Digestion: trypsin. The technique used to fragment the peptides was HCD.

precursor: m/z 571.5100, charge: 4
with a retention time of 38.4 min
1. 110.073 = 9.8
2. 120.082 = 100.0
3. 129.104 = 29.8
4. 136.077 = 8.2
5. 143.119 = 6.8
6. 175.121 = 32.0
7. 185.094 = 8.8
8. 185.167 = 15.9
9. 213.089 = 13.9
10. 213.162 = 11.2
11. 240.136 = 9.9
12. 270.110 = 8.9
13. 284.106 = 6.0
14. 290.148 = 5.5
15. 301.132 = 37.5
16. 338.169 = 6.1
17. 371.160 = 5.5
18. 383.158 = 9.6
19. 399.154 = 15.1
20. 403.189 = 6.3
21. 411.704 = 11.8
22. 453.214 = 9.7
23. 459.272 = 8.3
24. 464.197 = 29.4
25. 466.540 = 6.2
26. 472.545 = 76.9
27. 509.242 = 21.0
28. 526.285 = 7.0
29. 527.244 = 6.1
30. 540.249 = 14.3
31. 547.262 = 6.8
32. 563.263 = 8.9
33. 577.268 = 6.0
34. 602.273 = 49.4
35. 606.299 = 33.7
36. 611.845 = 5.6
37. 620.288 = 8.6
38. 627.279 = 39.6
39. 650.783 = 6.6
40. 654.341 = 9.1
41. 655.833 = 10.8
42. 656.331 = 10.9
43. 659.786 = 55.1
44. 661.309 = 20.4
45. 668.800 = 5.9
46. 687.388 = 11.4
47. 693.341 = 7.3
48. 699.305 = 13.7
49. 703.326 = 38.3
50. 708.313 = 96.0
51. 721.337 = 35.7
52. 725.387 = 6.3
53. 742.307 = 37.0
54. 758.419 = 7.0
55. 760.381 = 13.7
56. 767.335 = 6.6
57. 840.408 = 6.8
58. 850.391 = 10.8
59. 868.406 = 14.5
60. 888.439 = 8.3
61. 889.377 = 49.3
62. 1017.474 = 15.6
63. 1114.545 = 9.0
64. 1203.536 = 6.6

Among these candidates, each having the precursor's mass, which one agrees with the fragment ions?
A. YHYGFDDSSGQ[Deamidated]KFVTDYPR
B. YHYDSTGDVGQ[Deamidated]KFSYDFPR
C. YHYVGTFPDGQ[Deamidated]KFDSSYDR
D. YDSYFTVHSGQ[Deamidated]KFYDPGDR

C, that is, YHYVGTFPDGQ[Deamidated]KFDSSYDR. b and y ions with a match: 5 for A, 3 for B, 20 for C and 2 for D.

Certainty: 99%
Interpreted peaks: y1 (175.121), y2 (290.148), y3 (453.214), y4 (540.249), y5 (627.279), y6 (742.307), y7 (889.377), y8 (1017.474), y8²⁺ (509.242), y10 (1203.536), y10²⁺ (602.273), y11²⁺ (659.786), y12²⁺ (708.313), y12³⁺ (472.545), b2 (301.132), b3 (464.197), b4 (563.263), b5 (620.288), b6 (721.337), b7 (868.406), y11-H2O²⁺ (650.783), y12-H2O²⁺ (699.305), b6-H2O (703.326), b7-H2O (850.391), a6 (693.341), a7 (840.408), internal PD-CO (185.094), internal PD (213.089), internal PDG (270.110), internal PDGQ[Deamidated] (399.154), imm. H (110.073), imm. F (120.082), imm. Y (136.077)